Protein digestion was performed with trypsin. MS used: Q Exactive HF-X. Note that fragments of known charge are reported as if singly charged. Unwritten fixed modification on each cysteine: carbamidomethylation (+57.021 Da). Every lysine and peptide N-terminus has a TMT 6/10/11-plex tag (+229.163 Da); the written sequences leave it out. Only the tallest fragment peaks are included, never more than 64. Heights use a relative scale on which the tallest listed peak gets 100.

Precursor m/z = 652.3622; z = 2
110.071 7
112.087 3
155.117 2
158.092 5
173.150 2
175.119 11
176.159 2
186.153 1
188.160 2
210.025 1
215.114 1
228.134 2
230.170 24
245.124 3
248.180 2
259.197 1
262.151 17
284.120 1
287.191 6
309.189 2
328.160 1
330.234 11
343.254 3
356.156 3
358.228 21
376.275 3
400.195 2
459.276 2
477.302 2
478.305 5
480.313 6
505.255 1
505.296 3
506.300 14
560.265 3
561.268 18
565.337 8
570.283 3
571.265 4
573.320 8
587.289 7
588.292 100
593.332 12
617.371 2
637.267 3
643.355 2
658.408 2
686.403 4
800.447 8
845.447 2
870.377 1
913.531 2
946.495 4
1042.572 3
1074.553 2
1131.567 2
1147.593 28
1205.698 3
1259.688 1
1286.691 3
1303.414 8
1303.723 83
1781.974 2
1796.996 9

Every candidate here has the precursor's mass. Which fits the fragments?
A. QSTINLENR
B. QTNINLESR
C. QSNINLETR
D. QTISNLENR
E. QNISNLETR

QTNINLESR, choice B. Matched b and y fragment ions: 3 for A, 11 for B, 3 for C, 5 for D and 3 for E.

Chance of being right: 99%
Assignments:
1303.723 → prec+
230.170 → tag ion
358.228 → b1+
262.151 → y2+
175.119 → y1+
330.234 → a1+
800.447 → b5+
573.320 → b3+
158.092 → y1-NH3+
946.495 → y8+
686.403 → b4+
1042.572 → b7+
245.124 → y2-NH3+
112.087 → imm(R-NH3)
913.531 → b6+
459.276 → b2+
643.355 → prec-H2O++
845.447 → y7+
658.408 → a4+